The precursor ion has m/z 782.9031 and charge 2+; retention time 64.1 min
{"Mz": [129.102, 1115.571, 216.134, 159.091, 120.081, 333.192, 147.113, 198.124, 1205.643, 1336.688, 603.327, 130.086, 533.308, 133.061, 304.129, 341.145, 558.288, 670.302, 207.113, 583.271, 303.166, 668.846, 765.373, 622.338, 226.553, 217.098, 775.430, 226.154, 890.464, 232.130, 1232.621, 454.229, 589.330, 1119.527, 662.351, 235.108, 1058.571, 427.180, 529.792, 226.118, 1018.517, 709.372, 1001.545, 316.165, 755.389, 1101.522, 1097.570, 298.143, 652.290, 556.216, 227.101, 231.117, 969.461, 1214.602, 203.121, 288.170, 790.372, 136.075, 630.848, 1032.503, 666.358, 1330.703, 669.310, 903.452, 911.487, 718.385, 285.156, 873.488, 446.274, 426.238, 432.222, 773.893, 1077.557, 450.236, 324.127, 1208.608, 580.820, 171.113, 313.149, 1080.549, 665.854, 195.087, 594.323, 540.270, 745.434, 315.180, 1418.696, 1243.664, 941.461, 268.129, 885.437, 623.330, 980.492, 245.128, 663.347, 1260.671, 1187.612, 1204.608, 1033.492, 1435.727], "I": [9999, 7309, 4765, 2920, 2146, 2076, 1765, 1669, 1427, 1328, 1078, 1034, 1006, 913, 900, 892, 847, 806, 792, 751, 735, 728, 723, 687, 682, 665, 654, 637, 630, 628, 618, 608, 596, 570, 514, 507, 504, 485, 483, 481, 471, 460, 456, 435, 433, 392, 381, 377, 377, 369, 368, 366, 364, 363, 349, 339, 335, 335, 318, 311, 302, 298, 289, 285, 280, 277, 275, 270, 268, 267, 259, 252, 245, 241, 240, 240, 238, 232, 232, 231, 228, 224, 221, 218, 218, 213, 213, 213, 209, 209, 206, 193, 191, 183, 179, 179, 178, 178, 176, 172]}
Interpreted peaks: 120.081 [imm F]; 129.102 [y1-H2O]; 130.086 [y1-NH3]; 147.113 [y1]; 159.091 [imm W]; 198.124 [PQ-CO internal]; 207.113 [a2]; 216.134 [SK internal]; 217.098 [b2-H2O]; 226.118 [PQ internal]; 226.154 [KP internal]; 235.108 [b2]; 285.156 [SSK-H2O internal]; 303.166 [SSK internal]; 304.129 [b3-H2O]; 315.180 [y2-H2O]; 316.165 [y2-NH3]; 333.192 [y2]; 341.145 [PQD internal]; 432.222 [b4-H2O]; 446.274 [y3]; 450.236 [b4]; 454.229 [PQDI internal]; 533.308 [y4]; 558.288 [y9²⁺]; 583.271 [PQDIE internal]; 622.338 [y10²⁺]; 662.351 [y5]; 665.854 [y11²⁺]; 666.358 [y11²⁺ isotope]; 670.302 [PQDIES internal]; 709.372 [y12²⁺]; 773.893 [p-H2O²⁺]; 775.430 [y6]; 790.372 [b7]; 885.437 [b8-H2O]; 890.464 [y7]; 903.452 [b8]; 1018.517 [y8]; 1032.503 [b9]; 1097.570 [y9-H2O]; 1101.522 [b10-H2O]; 1115.571 [y9]; 1119.527 [b10]; 1214.602 [b11-H2O]; 1232.621 [b11]; 1243.664 [y10]; 1330.703 [y11]; 1418.696 [b12]
Rank 1: FSSKPQDIESLWK (prob. 99%)
Monoisotopic mass: 1563.7933 Da | Matched intensity: 73% | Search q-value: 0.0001 | Protein's organism: Fervidobacterium pennivorans | Neutral mass: 1563.792 Da

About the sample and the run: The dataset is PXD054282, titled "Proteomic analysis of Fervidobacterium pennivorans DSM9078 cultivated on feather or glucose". Organism of origin: Fervidobacterium pennivorans DSM 9078. Conditions of this sample: strain: DSM 9078; genome: CP003260. Digested with trypsin. The peptides were measured on Orbitrap Exploris 480.